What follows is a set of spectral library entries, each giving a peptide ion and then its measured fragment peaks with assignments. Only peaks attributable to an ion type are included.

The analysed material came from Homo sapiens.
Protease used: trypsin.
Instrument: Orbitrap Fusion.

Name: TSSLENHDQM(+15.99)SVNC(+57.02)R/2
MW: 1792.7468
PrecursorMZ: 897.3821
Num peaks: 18
175.1190 240 y(1)+
258.1092 411 b(3)-H2O+
432.1612 198 y(3)-NH3+
449.1940 370 y(3)+
548.2605 245 y(4)+
581.7377 247 y(9)++
635.2931 402 y(5)+
718.3320 491 y(6)-CH4SO+
846.3904 572 y(7)-CH4SO+
865.3828 999 p-CH4SO++
884.3726 301 b(8)+
888.8769 271 p-NH3++
961.4151 566 y(8)-CH4SO+
1012.4350 359 b(9)+
1025.4170 431 y(8)+
1098.4750 564 y(9)-CH4SO+
1212.5140 400 y(10)-CH4SO+
1276.5220 291 y(10)+
P(correct): 99%

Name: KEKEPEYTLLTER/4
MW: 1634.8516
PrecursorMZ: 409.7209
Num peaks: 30
136.0757 608 imm Y
158.0920 76 y(1)-NH3+
175.1192 559 y(1)+
199.1082 87 EP-CO internal
203.1029 55 TE-CO internal
209.0930 64 EP-H2O internal
227.1033 245 EP internal
231.0983 56 TE internal
237.1234 56 YT-CO internal
240.1348 137 b(2)-H2O+
247.1089 66 YT-H2O internal
258.1445 89 b(2)+
265.1181 58 YT internal
286.1513 50 y(2)-H2O+
287.1371 59 y(2)-NH3+
304.1623 210 y(2)+
371.1889 46 b(6)++
387.1949 53 y(3)-H2O+
390.1660 77 PEY internal
405.2104 999 y(3)+
494.2415 79 b(8)-H2O++
497.2716 75 b(4)-H2O+
500.2839 158 y(4)-H2O+
515.2833 63 b(4)+
518.2952 267 y(4)+
613.3673 66 y(5)-H2O+
723.3666 51 b(6)-H2O+
741.3766 95 b(6)+
987.4739 56 b(8)-H2O+
1005.4890 55 b(8)+
P(correct): 99%